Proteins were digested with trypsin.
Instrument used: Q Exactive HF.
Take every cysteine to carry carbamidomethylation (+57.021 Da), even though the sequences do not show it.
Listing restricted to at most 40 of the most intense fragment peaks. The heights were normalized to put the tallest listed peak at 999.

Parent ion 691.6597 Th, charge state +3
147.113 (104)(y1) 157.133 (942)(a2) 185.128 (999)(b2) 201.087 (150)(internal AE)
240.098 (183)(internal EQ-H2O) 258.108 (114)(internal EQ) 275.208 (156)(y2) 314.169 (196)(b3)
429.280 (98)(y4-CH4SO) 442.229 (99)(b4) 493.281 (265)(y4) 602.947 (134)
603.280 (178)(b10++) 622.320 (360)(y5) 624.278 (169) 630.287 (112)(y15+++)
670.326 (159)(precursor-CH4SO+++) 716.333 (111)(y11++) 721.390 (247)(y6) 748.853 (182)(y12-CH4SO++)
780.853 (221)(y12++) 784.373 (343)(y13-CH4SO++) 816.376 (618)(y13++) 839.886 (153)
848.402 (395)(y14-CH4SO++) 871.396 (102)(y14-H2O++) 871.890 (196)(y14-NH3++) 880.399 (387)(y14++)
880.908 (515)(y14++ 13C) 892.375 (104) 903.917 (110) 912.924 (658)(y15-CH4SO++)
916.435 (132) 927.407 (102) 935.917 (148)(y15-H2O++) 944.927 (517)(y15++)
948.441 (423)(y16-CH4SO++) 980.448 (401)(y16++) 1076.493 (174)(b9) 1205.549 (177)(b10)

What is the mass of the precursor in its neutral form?
2071.957 Da, where the mass equals 3 times (m/z − 1.00728).

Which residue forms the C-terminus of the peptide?
Residue: lysine (K).

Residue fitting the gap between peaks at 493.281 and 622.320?
Gap of 129.039 observed, consistent with residue mass 129.043 for glutamate (E).

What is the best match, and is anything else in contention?
LAEQAERYDEM(ox)VEAM(ox)KK (99%)